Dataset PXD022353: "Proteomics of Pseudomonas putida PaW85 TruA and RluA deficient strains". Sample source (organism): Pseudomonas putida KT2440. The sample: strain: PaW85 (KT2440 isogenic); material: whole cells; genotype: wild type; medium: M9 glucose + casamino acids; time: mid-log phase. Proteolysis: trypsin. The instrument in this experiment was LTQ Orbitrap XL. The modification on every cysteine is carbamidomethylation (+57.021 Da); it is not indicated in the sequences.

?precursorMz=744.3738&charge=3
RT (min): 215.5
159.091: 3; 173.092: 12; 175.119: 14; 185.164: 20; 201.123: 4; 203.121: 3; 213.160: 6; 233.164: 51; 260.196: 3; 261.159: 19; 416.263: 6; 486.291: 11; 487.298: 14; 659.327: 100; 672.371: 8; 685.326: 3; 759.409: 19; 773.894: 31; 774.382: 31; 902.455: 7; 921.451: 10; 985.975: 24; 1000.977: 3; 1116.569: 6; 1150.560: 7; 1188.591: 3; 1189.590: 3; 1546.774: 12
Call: LFETGHPWLTFKDPCNLR - fairly confident, 90%
Elemental formula: C103H151N27O27S | Calculated mass: 2230.0993 Da | Bond coverage: 7 of 17 | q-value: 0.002 | Protein match: Ribonucleoside-diphosphate reductase (nrdA, Q88NM8) | Specificity: one end was not made by the enzyme | Residues the ladder does not order: L1-F2, T4-H6, P7-L9, T10-F11, K12-D13, P14-L17
Annotated peaks: y1 = 175.119 | y5 = 659.327 | y7 = 902.455 | y9 = 1150.560 | y12 = 1546.774 | y12^2 = 773.894 | y15^2 = 921.451 | y16^2 = 985.975 | b2 = 261.159 | b6 = 685.326 | a2 = 233.164 | W immonium = 159.091